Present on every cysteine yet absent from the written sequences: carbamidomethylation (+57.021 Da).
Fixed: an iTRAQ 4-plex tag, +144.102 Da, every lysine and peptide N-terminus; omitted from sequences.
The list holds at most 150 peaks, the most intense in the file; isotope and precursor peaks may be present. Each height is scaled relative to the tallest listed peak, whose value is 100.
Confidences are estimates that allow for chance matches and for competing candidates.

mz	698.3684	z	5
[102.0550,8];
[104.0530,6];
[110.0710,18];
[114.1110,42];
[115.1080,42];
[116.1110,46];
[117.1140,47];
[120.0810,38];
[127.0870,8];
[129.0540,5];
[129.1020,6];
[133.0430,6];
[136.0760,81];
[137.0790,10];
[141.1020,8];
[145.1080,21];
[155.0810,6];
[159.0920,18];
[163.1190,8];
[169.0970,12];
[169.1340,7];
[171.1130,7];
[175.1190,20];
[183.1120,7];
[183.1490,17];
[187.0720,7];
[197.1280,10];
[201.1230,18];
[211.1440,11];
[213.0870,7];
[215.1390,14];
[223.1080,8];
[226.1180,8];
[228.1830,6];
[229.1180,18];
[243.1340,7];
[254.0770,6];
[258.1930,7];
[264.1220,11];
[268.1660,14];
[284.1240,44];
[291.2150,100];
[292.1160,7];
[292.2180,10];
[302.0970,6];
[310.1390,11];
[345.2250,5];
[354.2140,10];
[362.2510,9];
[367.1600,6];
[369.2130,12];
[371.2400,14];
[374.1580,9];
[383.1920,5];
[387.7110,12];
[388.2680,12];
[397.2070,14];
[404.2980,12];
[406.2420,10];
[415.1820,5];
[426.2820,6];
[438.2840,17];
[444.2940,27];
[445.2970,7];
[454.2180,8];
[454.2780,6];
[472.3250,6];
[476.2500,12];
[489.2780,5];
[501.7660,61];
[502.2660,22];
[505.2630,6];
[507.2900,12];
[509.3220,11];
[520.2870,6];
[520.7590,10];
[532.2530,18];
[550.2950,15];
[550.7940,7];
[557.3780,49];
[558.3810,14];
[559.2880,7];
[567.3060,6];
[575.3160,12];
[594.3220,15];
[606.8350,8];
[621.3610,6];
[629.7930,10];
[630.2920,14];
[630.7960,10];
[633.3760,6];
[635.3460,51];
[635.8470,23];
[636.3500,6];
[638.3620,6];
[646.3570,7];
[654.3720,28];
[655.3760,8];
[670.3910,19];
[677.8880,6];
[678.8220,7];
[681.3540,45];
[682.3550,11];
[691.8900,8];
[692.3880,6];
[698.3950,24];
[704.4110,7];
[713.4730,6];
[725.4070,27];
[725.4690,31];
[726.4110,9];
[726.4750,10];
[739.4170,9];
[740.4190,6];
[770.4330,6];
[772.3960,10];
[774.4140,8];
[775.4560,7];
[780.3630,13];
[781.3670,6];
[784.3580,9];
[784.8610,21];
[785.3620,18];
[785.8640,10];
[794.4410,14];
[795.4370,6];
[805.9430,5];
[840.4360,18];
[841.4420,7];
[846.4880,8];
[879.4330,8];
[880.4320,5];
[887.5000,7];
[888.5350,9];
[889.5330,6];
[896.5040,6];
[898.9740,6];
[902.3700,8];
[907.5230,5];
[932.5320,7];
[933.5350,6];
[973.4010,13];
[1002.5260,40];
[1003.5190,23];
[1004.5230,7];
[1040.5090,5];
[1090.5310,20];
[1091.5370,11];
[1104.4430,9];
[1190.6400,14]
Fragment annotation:
  291.2150 y1
  501.7660 b8^2
  635.3460 b11^2
  117.1140 reporter
  116.1110 reporter
  681.3540 y5
  284.1240 internal PAD
  115.1080 reporter
  114.1110 reporter
  1002.5260 b8
  635.8470 b11^2 isotope
  502.2660 b8^2 isotope
  145.1080 cleaved tag
  110.0710 Imm-H
  594.3220 y4
  550.2950 b9^2
  1190.6400 y10
  268.1660 internal PLG
  794.4410 y6
  397.2070 internal PADI
  476.2500 b3
  575.3160 b4
  507.2900 y3
  387.7110 b6^2
  682.3550 y5 isotope
  292.2180 y1 isotope
  406.2420 y2
  774.4140 b6
  691.8900 b12^2
  606.8350 b10^2
  646.3570 b5
  550.7940 b9^2 isotope
  887.5000 b7
  302.0970 internal DAD
  692.3880 b12^2 isotope
  636.3500 b11^2 2nd isotope
  795.4370 y6 isotope
  898.9740 b16^2
  489.2780 y3-18
  383.1920 internal DPLG
  415.1820 internal LDAD
  805.9430 b14^2
  907.5230 y7
Candidates:
  GHHVAQLDPLGILDADLDSSVPADIISSTDK	confident, 99%
Mods: only the fixed ones; Formula: C146[13C]6H247N39[15N]2O52; Explained intensity: 41%; Bond coverage: 20 of 30; Taxon: Mus musculus; Order not shown by the fragments: G1-H3, L13-D14, A15-D16, L17-V21, P22-D24

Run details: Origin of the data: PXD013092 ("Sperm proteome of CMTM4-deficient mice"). Taxonomy: Mus musculus. Sample details: material: sperm; itraq mix: Cmtm4 knockout and wild type. Digestion of the proteins employed trypsin. Recorded on Q Exactive.